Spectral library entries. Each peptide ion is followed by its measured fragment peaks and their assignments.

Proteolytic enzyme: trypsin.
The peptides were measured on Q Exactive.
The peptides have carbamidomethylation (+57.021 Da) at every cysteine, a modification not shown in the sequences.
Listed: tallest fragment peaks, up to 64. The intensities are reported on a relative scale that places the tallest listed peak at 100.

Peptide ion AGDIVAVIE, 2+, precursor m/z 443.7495
101.070 5 a2
102.056 25 imm E
110.072 2
115.087 2
120.081 5
129.066 12 b2
129.103 2
130.050 47 y1-H2O
143.081 3
143.118 17 VA-CO internal
148.061 100 y1
169.097 4
171.113 41 VA internal
175.119 3
185.128 3
185.165 22 IV-CO internal
197.129 3
201.124 15 DI-CO internal
211.180 4
213.160 20 IV internal
225.160 5
228.135 2
229.119 6 DI internal
239.176 7
240.134 3
242.151 5
244.093 58 b3
258.145 2
261.145 43 y2
270.109 3
270.182 12 VAV internal
284.197 17 IVA internal
286.141 12 GDI internal
298.140 13
299.172 2
312.156 3
315.131 17
325.150 4
328.187 7 DIV internal
329.183 28 a4
343.162 16
355.197 3
357.178 25 b4
368.195 6
369.175 5
383.192 4
383.228 5
385.207 6 GDIV internal
396.189 14
399.225 4 DIVA internal
410.242 2
411.225 11
414.199 21
428.215 11
428.256 4
456.247 18 b5
482.260 8
499.289 10 a6
509.273 3 b6-H2O
510.288 3
513.264 2
527.282 17 b6
581.332 2
799.437 12
ID confidence: secure